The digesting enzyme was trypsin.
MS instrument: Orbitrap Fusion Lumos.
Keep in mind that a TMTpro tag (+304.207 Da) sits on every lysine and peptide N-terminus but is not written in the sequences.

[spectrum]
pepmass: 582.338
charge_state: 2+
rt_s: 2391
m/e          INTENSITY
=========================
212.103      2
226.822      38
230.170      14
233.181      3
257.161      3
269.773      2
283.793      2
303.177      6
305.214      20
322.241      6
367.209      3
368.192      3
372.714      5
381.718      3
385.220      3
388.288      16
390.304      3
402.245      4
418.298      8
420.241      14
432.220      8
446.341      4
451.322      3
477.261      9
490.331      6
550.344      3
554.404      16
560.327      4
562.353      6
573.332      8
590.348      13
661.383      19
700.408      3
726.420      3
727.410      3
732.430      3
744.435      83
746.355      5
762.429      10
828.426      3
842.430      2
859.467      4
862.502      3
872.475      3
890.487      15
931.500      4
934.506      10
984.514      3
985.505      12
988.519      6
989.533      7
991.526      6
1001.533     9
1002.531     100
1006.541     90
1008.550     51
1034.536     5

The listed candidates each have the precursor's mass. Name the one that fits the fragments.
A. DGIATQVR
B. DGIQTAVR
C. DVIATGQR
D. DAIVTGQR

DGIATQVR, option A. Matched b and y ions per candidate: 8 for A, 5 for B, 3 for C and 3 for D.

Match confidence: high
Identified fragments:
* 744.435 = y(7)
* 305.214 = cleaved tag
* 661.383 = b(4)
* 890.487 = b(6)
* 420.241 = b(1)
* 590.348 = b(3)
* 762.429 = b(5)
* 477.261 = b(2)
* 573.332 = parent-H2O(2+)
* 562.353 = a(3)
* 402.245 = y(3)
* 727.410 = y(7)-NH3
* 257.161 = y(2)-NH3
* 872.475 = b(6)-H2O
* 726.420 = y(7)-H2O
* 385.220 = y(3)-NH3